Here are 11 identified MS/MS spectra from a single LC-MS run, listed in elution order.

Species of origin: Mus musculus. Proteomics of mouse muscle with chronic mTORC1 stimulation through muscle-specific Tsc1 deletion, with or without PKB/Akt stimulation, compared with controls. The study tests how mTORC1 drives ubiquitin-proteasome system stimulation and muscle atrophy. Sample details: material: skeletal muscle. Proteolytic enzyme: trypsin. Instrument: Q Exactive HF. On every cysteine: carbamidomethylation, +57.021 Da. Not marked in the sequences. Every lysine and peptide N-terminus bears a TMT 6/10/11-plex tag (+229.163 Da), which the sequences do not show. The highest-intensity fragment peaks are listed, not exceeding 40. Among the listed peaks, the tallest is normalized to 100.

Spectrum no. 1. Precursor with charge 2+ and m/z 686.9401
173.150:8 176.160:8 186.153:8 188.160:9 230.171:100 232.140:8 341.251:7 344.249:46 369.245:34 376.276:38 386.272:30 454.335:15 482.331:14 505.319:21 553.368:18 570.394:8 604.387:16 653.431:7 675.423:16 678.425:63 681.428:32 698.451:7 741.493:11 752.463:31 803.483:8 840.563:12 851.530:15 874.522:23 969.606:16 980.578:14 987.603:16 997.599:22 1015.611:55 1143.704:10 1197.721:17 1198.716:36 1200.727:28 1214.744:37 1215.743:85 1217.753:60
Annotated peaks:
m/z 376.276: y1
m/z 505.319: y2
m/z 604.387: y3
m/z 675.423: y4
m/z 803.483: y5
m/z 874.522: y6
m/z 987.603: y7
m/z 386.272: b1
m/z 570.394: b3
m/z 698.451: b4
m/z 997.599: b7
m/z 482.331: b2-17
m/z 553.368: b3-17
m/z 681.428: b4-17
m/z 752.463: b5-17
m/z 851.530: b6-17
m/z 980.578: b7-17
m/z 969.606: a7
m/z 678.425: p-17^2
m/z 230.171: tag ion
Call: RIAQAVEK
Confidence: firm, 99%
Modifications: only the fixed ones | Organism: Mus musculus

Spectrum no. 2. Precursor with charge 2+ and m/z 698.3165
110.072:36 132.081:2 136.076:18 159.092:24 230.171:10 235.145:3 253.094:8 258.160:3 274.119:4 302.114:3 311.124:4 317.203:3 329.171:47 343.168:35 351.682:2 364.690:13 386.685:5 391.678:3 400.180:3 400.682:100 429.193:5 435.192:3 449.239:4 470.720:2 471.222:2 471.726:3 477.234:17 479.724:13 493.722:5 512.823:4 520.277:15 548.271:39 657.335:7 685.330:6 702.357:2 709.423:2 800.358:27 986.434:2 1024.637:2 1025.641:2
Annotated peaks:
m/z 311.124: y2
m/z 317.203: b1
m/z 477.234: b2
m/z 548.271: b3
m/z 685.330: b4
m/z 343.168: b4^2
m/z 800.358: b5
m/z 400.682: b5^2
m/z 986.434: b6
m/z 493.722: b6^2
m/z 391.678: b5-18^2
m/z 449.239: a2
m/z 520.277: a3
m/z 657.335: a4
m/z 253.094: int(HD)
m/z 274.119: int(DW-28)
m/z 302.114: int(DW)
m/z 110.072: immonium H
m/z 136.076: immonium Y
m/z 159.092: immonium W
m/z 230.171: tag ion
Call: SCAHDWVYE
Confidence: firm, 99%
Modifications: only the fixed ones

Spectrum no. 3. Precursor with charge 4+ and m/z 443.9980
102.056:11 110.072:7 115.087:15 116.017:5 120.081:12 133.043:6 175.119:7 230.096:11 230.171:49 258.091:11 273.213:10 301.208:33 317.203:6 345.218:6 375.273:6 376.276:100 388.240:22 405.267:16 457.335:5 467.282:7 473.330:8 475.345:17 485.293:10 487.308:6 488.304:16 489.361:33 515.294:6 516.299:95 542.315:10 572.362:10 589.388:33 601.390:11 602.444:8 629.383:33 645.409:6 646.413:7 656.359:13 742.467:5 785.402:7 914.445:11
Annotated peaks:
m/z 376.276: y1
m/z 489.361: y2
m/z 602.444: y3
m/z 301.208: b1
m/z 485.293: b3
m/z 542.315: b4
m/z 656.359: b5
m/z 785.402: b6
m/z 914.445: b7
m/z 467.282: b3-18
m/z 273.213: a1
m/z 102.056: immonium E
m/z 133.043: immonium C(cam)
m/z 230.171: tag ion
Call: APSGNEEPCLLK
Confidence: firm, 99%
Modifications: only the fixed ones | Organism: Mus musculus

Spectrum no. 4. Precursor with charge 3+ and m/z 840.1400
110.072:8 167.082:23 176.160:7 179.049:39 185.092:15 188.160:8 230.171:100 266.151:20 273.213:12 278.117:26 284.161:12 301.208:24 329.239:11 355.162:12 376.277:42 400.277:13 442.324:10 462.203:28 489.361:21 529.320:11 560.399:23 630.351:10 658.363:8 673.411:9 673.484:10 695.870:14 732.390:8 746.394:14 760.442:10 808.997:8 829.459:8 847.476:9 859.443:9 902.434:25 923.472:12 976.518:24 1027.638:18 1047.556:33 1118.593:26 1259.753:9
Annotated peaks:
m/z 376.277: y1
m/z 489.361: y2
m/z 560.399: y3
m/z 673.484: y4
m/z 1027.638: y7
m/z 808.997: y10^2
m/z 301.208: b1
m/z 400.277: b2
m/z 529.320: b3
m/z 658.363: b4
m/z 902.434: b6
m/z 630.351: b7^2
m/z 695.870: b8^2
m/z 746.394: b9^2
m/z 859.443: b11^2
m/z 923.472: b12^2
m/z 273.213: a1
m/z 355.162: int(PEQ)
m/z 230.171: tag ion
Call: AVEEEDKMTPEQLAIK
Confidence: firm, 99%
Modifications: only the fixed ones | Organism: Mus musculus

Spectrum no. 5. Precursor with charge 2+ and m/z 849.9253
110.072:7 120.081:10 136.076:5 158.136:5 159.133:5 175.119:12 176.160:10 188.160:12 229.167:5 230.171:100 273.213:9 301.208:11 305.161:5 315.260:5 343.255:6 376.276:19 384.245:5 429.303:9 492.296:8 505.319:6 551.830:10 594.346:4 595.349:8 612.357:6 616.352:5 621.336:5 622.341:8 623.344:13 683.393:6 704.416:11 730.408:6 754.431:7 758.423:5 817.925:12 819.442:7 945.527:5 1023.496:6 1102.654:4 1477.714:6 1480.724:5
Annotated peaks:
m/z 175.119: y1
m/z 492.296: y4
m/z 621.336: y5
m/z 1023.496: y9
m/z 301.208: b1
m/z 305.161: y2-17
m/z 384.245: b2-64
m/z 612.357: b4-64
m/z 683.393: b5-64
m/z 754.431: b6-64
m/z 273.213: a1
m/z 817.925: p-64^2
m/z 120.081: immonium F
m/z 230.171: tag ion
Call: AM[+15.9949]VEAAMEEGIFR
Confidence: good, 85%
Modifications: oxidation on M2 | Organism: Mus musculus

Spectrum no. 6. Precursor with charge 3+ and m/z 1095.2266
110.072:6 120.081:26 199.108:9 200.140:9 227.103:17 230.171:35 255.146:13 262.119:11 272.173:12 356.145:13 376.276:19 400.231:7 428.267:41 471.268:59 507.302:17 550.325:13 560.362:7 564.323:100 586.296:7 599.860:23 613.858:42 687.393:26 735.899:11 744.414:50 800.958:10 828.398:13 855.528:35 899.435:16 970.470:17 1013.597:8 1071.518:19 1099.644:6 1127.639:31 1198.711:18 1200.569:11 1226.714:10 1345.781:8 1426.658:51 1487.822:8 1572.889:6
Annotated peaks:
m/z 272.173: y2
m/z 400.231: y4
m/z 471.268: y5
m/z 586.296: y6
m/z 828.398: y8
m/z 899.435: y9
m/z 970.470: y10
m/z 1071.518: y11
m/z 1200.569: y12
m/z 1426.658: y14
m/z 855.528: b6
m/z 428.267: b6^2
m/z 1013.597: b8
m/z 507.302: b8^2
m/z 1127.639: b9
m/z 564.323: b9^2
m/z 1226.714: b10
m/z 613.858: b10^2
m/z 687.393: b11^2
m/z 1487.822: b12
m/z 744.414: b12^2
m/z 800.958: b13^2
m/z 255.146: y2-17
m/z 735.899: b12-17^2
m/z 1099.644: a9
m/z 1198.711: a10
m/z 199.108: int(EP-28)
m/z 227.103: int(EP)
m/z 262.119: int(FN)
m/z 356.145: int(EPE)
m/z 120.081: immonium F
m/z 230.171: tag ion
Call: RLLGADSANVFNIQEPEETAANQDAGAPR
Confidence: firm, 99%
Modifications: only the fixed ones | Organism: Mus musculus

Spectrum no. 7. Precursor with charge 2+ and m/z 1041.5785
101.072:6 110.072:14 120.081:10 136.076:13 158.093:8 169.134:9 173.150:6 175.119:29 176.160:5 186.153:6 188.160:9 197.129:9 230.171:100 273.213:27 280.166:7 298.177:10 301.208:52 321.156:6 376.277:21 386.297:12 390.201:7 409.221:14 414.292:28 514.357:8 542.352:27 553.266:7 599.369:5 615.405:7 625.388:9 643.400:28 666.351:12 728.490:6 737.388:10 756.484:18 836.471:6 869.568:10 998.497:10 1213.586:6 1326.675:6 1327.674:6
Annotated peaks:
m/z 175.119: y1
m/z 409.221: y3
m/z 998.497: y8
m/z 1213.586: y10
m/z 1326.675: y11
m/z 301.208: b1
m/z 414.292: b2
m/z 542.352: b3
m/z 643.400: b4
m/z 756.484: b5
m/z 869.568: b6
m/z 158.093: y1-17
m/z 321.156: y2-17
m/z 625.388: b4-18
m/z 273.213: a1
m/z 386.297: a2
m/z 514.357: a3
m/z 615.405: a4
m/z 728.490: a5
m/z 169.134: int(PV-28)
m/z 197.129: int(PV)
m/z 280.166: int(PVT-18)
m/z 298.177: int(PVT)
m/z 101.072: immonium Q
m/z 136.076: immonium Y
m/z 230.171: tag ion
m/z 1327.674: y11 iso1
Call: ALQTILSQPVTYEAYR
Confidence: firm, 99%
Modifications: only the fixed ones | Organism: Mus musculus

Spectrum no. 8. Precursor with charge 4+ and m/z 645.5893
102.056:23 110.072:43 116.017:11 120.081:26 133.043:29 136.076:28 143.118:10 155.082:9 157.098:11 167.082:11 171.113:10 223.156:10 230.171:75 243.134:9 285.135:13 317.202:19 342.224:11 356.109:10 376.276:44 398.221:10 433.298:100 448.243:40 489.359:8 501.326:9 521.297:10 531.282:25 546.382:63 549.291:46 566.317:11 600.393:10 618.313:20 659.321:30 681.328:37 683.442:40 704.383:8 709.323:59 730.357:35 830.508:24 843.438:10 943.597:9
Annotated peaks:
m/z 376.276: y1
m/z 433.298: y2
m/z 546.382: y3
m/z 683.442: y4
m/z 342.224: y4^2
m/z 830.508: y5
m/z 943.597: y6
m/z 317.202: b1
m/z 448.243: b2
m/z 549.291: b3
m/z 709.323: b4
m/z 531.282: b3-18
m/z 521.297: a3
m/z 681.328: a4
m/z 143.118: int(GL-28)
m/z 171.113: int(GL)
m/z 243.134: int(LE)
m/z 285.135: int(FH)
m/z 398.221: int(LFH)
m/z 102.056: immonium E
m/z 110.072: immonium H
m/z 120.081: immonium F
m/z 133.043: immonium C(cam)
m/z 230.171: tag ion
Call: SMTCPSTGLEEDVLFHIGK
Confidence: firm, 99%
Modifications: only the fixed ones | Organism: Mus musculus

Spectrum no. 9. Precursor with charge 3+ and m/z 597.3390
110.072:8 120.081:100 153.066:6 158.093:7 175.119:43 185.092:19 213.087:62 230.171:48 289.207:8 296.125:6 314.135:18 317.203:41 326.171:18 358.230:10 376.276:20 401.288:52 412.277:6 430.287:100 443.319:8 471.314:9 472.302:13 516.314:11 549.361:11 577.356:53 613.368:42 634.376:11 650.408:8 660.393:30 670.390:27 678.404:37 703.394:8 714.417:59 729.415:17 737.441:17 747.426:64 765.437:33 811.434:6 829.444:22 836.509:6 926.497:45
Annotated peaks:
m/z 175.119: y1
m/z 401.288: y3
m/z 516.314: y4
m/z 613.368: y5
m/z 714.417: y6
m/z 829.444: y7
m/z 926.497: y8
m/z 317.203: b1
m/z 430.287: b2
m/z 577.356: b3
m/z 678.404: b4
m/z 765.437: b5
m/z 158.093: y1-17
m/z 811.434: y7-18
m/z 412.277: b2-18
m/z 660.393: b4-18
m/z 747.426: b5-18
m/z 289.207: a1
m/z 549.361: a3
m/z 650.408: a4
m/z 737.441: a5
m/z 185.092: int(PD-28)
m/z 213.087: int(PD)
m/z 296.125: int(PDT-18)
m/z 314.135: int(PDT)
m/z 326.171: int(PDL)
m/z 120.081: immonium F
m/z 230.171: tag ion
Call: SIFTSVPDTPDLLR
Confidence: firm, 99%
Modifications: only the fixed ones | Organism: Mus musculus

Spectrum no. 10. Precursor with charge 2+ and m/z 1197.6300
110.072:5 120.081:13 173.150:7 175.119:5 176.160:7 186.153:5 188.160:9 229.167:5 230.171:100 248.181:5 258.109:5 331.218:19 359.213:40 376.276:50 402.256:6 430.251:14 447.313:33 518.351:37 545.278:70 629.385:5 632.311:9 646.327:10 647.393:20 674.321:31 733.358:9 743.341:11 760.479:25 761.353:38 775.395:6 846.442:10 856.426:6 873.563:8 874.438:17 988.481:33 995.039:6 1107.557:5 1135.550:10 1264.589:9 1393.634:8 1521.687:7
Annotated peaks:
m/z 376.276: y1
m/z 447.313: y2
m/z 518.351: y3
m/z 647.393: y4
m/z 760.479: y5
m/z 873.563: y6
m/z 359.213: b1
m/z 430.251: b2
m/z 545.278: b3
m/z 674.321: b4
m/z 761.353: b5
m/z 874.438: b6
m/z 988.481: b7
m/z 1135.550: b8
m/z 1264.589: b9
m/z 1393.634: b10
m/z 1521.687: b11
m/z 629.385: y4-18
m/z 743.341: b5-18
m/z 856.426: b6-18
m/z 331.218: a1
m/z 402.256: a2
m/z 646.327: a4
m/z 733.358: a5
m/z 846.442: a6
m/z 1107.557: a8
m/z 258.109: int(EQ)
m/z 120.081: immonium F
m/z 230.171: tag ion
Call: EADESLNFEEQILEAAK
Confidence: firm, 99%
Modifications: only the fixed ones | Organism: Mus musculus

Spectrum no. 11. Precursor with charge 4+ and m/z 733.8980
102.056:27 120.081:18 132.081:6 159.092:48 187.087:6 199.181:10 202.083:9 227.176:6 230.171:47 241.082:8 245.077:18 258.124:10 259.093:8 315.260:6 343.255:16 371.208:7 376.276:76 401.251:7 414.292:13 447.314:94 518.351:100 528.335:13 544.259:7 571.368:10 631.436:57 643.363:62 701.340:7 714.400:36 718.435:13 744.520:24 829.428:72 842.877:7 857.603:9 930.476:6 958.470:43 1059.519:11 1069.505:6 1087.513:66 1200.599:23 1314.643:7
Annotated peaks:
m/z 376.276: y1
m/z 447.314: y2
m/z 518.351: y3
m/z 631.436: y4
m/z 744.520: y5
m/z 857.603: y6
m/z 343.255: b1
m/z 414.292: b2
m/z 528.335: b3
m/z 643.363: b4
m/z 714.400: b5
m/z 829.428: b6
m/z 958.470: b7
m/z 1087.513: b8
m/z 1200.599: b9
m/z 1314.643: b10
m/z 1069.505: b8-18
m/z 315.260: a1
m/z 930.476: a7
m/z 1059.519: a8
m/z 199.181: int(LI-28)
m/z 202.083: int(NS)
m/z 227.176: int(LI)
m/z 241.082: int(EE-18)
m/z 245.077: int(DE)
m/z 258.124: int(AW)
m/z 259.093: int(EE)
m/z 371.208: int(AWL)
m/z 102.056: immonium E
m/z 159.092: immonium W
m/z 230.171: tag ion
Call: LANDADEELNSCSAVAWLILAAK
Confidence: firm, 99%
Modifications: only the fixed ones | Organism: Mus musculus